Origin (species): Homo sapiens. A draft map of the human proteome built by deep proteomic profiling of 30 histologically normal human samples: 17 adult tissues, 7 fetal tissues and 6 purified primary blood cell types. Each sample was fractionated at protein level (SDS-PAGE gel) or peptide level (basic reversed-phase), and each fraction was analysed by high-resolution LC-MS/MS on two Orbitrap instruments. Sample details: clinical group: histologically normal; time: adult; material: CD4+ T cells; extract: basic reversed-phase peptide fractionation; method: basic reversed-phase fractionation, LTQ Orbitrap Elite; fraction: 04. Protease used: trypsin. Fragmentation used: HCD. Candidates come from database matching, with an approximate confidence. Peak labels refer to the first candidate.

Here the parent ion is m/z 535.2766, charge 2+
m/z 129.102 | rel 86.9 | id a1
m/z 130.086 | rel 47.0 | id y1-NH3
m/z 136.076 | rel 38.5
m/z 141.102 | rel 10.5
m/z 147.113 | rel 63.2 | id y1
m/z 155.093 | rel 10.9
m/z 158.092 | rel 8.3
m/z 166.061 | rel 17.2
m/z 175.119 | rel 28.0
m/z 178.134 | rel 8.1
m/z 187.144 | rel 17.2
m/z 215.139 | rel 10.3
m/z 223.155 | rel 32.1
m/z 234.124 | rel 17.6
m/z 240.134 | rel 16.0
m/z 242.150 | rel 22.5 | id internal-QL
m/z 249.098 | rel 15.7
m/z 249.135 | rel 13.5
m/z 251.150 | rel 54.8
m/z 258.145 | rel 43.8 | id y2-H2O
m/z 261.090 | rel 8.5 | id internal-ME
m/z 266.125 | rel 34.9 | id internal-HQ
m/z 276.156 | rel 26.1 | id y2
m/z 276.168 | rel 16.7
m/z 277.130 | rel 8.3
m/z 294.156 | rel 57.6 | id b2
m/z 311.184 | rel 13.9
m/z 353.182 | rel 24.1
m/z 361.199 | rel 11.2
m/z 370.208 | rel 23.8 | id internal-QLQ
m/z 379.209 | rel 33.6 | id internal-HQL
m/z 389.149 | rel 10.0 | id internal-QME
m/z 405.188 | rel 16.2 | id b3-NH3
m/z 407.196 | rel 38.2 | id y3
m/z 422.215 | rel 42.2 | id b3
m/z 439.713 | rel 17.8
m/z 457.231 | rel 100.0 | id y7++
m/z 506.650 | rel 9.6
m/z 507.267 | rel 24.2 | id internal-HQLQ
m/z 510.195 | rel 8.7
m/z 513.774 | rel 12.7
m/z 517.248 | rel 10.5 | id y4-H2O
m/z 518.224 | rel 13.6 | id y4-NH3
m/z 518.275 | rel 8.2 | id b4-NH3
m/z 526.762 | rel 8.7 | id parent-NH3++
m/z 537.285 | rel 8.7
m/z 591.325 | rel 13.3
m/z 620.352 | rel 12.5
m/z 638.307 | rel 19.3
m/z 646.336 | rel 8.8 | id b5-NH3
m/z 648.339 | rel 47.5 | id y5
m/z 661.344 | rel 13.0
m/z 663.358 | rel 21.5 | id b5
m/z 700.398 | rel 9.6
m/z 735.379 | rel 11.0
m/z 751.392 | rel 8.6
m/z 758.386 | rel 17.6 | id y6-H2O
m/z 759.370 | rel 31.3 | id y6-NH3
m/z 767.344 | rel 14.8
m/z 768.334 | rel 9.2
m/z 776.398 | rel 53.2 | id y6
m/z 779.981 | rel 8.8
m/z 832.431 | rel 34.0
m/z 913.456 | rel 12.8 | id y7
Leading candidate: (carb)-LHQLQMEK
How sure: 99%
Close rivals: none close
Calculated mass: 1068.5386 Da
Bonds covered: 6 of 7
Protein match: Nesprin-2 (SYNE2, Q8WXH0)
Neutral mass: 1068.539 Da
Order taken from the database: L4-Q5